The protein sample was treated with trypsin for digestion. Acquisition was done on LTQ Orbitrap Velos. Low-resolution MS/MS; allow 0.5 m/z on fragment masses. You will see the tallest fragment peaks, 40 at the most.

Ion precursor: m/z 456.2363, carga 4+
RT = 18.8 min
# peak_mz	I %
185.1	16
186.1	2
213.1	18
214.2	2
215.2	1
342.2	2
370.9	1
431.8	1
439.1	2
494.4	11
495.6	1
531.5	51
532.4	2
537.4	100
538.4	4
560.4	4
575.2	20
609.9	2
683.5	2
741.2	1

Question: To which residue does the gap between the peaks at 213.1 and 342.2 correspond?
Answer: Difference 129.1, in line with glutamate (E) (residue mass 129.0).

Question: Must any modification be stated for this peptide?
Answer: No, none to report.

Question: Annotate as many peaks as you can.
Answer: {"560.4": "y9++", "609.9": "y10++ +V", "494.4": "y12+++ +DF", "537.4": "y13+++ +E", "575.2": "y14+++ +L", "213.1": "b2 +VL", "342.2": "b3 +E", "531.5": "y13-H2O+++", "185.1": "a2"}

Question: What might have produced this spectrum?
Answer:
* VLEDFVEIHGKHNER	confident

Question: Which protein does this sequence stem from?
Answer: Alpha-crystallin A chain (Cryaa, P24623), residues 112 to 126.

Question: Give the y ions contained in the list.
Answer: y9, y10, y12, y13 and y14.

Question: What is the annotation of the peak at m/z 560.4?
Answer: Ion: y9++. m/z: 560.4. Corresponds to the last 9 residues (EIHGKHNER), charge 2+.